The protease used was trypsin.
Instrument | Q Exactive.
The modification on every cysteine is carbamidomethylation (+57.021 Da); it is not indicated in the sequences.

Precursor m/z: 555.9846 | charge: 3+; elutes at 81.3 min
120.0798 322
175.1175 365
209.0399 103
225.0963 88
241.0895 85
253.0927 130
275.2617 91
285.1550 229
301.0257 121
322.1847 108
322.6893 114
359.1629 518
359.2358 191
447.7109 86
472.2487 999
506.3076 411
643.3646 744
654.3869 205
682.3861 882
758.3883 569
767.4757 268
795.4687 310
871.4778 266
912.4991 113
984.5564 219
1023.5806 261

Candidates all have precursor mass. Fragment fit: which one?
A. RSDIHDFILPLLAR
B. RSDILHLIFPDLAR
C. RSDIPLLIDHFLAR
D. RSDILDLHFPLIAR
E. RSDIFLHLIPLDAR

C: RSDIPLLIDHFLAR. Count of matched b and y ions: 5 for A, 5 for B, 15 for C, 5 for D and 4 for E.

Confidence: very strong, 99%
Assigned peaks: 120.0798 [immonium F]; 175.1175 [y1]; 225.0963 [int. DH-CO]; 253.0927 [int. DH]; 285.1550 [b5 2+]; 322.1847 [y5 2+]; 359.1629 [b3]; 359.2358 [y3]; 472.2487 [b4]; 506.3076 [y4]; 643.3646 [y5]; 654.3869 [y11 2+]; 682.3861 [b6]; 758.3883 [y6]; 767.4757 [a7]; 795.4687 [b7]; 871.4778 [y7]; 984.5564 [y8]; 1023.5806 [b9]